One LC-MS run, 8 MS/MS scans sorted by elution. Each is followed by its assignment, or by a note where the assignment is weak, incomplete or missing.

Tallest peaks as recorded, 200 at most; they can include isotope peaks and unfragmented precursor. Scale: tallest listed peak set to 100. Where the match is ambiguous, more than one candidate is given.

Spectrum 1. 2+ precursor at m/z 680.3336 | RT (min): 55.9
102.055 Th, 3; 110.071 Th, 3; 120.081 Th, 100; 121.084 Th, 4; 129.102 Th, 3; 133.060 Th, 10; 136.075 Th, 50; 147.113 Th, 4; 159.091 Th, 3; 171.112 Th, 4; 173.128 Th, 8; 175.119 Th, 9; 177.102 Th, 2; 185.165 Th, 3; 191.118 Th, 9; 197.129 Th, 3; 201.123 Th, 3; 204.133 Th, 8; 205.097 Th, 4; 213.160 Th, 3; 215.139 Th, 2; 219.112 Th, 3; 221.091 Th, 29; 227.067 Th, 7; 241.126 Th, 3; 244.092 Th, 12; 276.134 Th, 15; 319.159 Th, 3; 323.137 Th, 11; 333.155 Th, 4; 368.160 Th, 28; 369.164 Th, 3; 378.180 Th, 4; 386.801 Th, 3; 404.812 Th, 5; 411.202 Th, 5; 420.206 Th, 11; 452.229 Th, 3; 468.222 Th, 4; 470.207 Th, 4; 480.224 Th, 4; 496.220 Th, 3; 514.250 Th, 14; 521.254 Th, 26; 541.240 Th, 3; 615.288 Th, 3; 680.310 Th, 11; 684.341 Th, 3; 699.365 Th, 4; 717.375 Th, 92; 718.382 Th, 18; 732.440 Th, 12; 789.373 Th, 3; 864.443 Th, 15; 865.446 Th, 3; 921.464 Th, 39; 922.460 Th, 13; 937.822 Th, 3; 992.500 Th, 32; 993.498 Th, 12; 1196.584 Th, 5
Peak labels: y1 +K 147.113, y2 +G 204.133, y3 +D 319.159, y4 +T 420.206, y5 +T 521.254, y7 +PV 717.375, y8 +F 864.443, y9 +G 921.464, y10 +A 992.500, y12 +GF 1196.584, b2 +YG 221.091, b3 +F 368.160, b5 +AG 496.220, y1-H2O 129.102, y7-H2O 699.365, y9-H2O^2 452.229, a5 468.222, internal VT-CO 173.128, internal GF-CO 177.102, internal FA-CO 191.118, internal PV 197.129, internal VT 201.123, internal GF 205.097, internal FA 219.112, internal GFA 276.134, internal GFAG 333.155, internal PVTTD 514.250, F immonium 120.081, Y immonium 136.075, F immonium isotope 121.084, b3 isotope 369.164, y7 isotope 718.382, y8 isotope 865.446, y9 isotope 922.460, y10 isotope 993.498
Peptide call: YGFAGFPVTTDGK
Probability: 99%
Modifications: none
Explained intensity: 81%
Measured neutral mass: 1358.653 Da

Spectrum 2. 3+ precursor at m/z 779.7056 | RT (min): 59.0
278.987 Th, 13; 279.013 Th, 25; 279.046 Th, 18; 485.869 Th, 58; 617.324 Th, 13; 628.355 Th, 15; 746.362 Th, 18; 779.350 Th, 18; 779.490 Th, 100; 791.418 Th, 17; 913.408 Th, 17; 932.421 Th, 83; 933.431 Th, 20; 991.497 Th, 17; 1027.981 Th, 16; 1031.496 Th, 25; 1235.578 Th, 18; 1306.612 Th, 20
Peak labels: y5 617.324, y6 +E 746.362, y8 +DA 932.421, y9 +V 1031.496, b5 628.355, b6 +Y 791.418, b8 +AE 991.497, b10 +ED 1235.578, b11 +A 1306.612, y8 isotope 933.431
Peptide call: RLVMQYAEEDAVDAEEEIAR
Probability: 90%
Modifications: none
Explained intensity: 48%
Measured neutral mass: 2336.095 Da

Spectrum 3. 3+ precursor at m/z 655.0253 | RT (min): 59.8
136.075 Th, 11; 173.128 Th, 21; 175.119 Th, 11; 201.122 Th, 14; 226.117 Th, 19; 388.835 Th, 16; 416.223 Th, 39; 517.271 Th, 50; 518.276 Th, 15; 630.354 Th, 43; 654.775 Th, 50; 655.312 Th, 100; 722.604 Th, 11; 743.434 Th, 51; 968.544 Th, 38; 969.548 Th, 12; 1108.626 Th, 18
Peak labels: y1 +R 175.119, y4 +PSG 416.223, y5 +T 517.271, y6 +I 630.354, y7 +L 743.434, y9 +PQ 968.544, internal PQ 226.117, Y immonium 136.075, y5 isotope 518.276, y9 isotope 969.548
Peptide call: YKDIINTFPQLITPSGR
Probability: 90%
Modifications: none
Explained intensity: 56%
Measured neutral mass: 1962.054 Da

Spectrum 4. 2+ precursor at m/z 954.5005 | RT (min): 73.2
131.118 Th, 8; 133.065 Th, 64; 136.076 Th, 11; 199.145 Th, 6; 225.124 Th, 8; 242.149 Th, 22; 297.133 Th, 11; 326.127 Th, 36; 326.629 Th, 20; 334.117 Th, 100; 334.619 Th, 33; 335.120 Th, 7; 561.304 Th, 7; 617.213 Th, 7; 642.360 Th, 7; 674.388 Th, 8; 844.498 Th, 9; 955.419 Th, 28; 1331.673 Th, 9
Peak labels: y4 561.304, y5 +L 674.388, y7 +AV 844.498, y12 1331.673, b2 +LQ 242.149, b2-NH3 225.124
Peptide call: LQSTFSNNTAAVLDWLK
Probability: 90%
Modifications: none
Explained intensity: 16%
Measured neutral mass: 1906.986 Da

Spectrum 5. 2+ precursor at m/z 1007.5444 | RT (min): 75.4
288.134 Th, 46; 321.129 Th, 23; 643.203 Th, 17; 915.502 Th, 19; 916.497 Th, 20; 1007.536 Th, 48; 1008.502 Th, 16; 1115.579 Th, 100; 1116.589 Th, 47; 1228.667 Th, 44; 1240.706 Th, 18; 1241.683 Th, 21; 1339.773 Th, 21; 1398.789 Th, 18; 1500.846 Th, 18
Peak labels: y10 1115.579, y11 +L 1228.667, y13 +GL 1398.789, b2 +TW 288.134, precursor^2 1007.536, y10 isotope 1116.589
Peptide call: TWVQTGLLPNSDIMIGLR
Probability: 60%
Measured neutral mass: 2013.074 Da

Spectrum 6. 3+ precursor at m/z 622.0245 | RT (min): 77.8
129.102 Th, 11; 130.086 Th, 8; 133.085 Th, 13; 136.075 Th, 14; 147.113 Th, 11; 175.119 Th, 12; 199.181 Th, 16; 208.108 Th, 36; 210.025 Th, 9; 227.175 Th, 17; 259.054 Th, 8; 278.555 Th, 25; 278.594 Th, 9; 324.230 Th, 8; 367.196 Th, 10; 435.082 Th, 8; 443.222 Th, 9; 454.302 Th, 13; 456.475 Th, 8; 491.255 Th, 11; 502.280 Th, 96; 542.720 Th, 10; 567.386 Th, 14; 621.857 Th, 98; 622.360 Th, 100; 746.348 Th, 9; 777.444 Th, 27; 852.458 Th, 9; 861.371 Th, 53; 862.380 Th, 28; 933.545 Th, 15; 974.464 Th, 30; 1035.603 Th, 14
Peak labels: y1 +R 175.119, y4 +PMV 502.280, y6 +ED 746.348, y7 +D 861.371, y8 +I 974.464, b2 +IL 227.175, b6 567.386, a2 199.181, internal PLL 324.230, y7 isotope 862.380
Peptide call: ILVVAAPLLIDEDPMVR
Probability: 90%
Modifications: none
Explained intensity: 37%
Measured neutral mass: 1863.052 Da

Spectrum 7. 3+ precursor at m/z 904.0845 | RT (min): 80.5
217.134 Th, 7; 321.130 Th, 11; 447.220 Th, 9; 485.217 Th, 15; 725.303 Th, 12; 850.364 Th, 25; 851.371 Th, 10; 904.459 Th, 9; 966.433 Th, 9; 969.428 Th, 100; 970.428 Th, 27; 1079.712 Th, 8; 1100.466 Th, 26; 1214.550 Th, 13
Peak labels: y4 447.220, y6 +YD 725.303, y8 +PF 969.428, y8^2 485.217, y9 +M 1100.466, y8 isotope 970.428
Peptide call: GDLGGFYTVDQSSGILMPFYDEGNK
Probability: 60%
Measured neutral mass: 2709.232 Da

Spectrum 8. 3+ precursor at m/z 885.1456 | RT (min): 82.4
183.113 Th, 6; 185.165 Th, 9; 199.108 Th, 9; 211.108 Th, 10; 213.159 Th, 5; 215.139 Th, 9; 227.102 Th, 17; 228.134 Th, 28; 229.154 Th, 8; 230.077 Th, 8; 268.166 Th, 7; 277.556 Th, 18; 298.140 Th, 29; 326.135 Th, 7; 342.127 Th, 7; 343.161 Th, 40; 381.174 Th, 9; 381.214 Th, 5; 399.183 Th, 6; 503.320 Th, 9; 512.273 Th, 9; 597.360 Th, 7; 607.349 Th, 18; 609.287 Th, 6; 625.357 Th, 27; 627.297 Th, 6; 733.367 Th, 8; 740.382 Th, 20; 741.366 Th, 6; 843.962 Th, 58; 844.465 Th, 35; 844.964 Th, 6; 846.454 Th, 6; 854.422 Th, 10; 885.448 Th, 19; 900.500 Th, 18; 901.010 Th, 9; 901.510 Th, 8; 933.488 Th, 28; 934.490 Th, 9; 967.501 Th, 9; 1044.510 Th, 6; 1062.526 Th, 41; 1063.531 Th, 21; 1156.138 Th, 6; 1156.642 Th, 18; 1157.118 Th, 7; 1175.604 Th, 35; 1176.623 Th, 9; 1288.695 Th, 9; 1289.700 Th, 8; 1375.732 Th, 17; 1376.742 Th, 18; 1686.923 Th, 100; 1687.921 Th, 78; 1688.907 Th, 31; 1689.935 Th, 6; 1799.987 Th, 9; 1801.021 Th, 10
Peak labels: y4 503.320, y6 +DD 733.367, y7 +L 846.454, y8 +S 933.488, y9 +E 1062.526, y10 +L 1175.604, y11 +L 1288.695, y12 +S 1375.732, y15 +PTL 1686.923, y15^2 843.962, y16 +L 1799.987, y16^2 900.500, y21^2 1156.138, b2 +IN 228.134, b3 +D 343.161, b8 854.422, b9 +L 967.501, y2-NH3 229.154, y9-H2O 1044.510, b2-NH3 211.108, b3-NH3 326.135, internal PT 199.108, internal TL 215.139, internal PE 227.102, internal ND 230.077, internal PEA 298.140, internal DPE 342.127, internal PEAT 399.183, internal PEATL 512.273, internal PEATLL 625.357, y15^2 isotope 844.465, y15^2 2nd isotope 844.964, y16^2 isotope 901.010, y16^2 2nd isotope 901.510, y8 isotope 934.490, y9 isotope 1063.531, y11 isotope 1289.700, y12 isotope 1376.742, y15 isotope 1687.921
Peptide call: INDPEATLLPTLSLLESLDDEKVK
Probability: 99%
Modifications: none
Explained intensity: 78%
Measured neutral mass: 2652.415 Da

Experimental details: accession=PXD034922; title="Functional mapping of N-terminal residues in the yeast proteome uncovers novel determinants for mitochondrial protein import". The sample comes from Saccharomyces cerevisiae. IgG affinity purification of protein A-tagged NAT subunits with ribosomes; overnight trypsin digestion; nanoLC C18 50 cm column, 98 min gradient; Q Exactive Plus, positive mode, Top20 data-dependent HCD. Sample conditions: strain: BY4741; material: cells; genotype: NAT3-protein A tagged; treatment: bait Nat3p (NatB); extract: IgG affinity purification of translating ribosomes (sel-TRAP). For digestion, trypsin was used. Fragmentation type: HCD.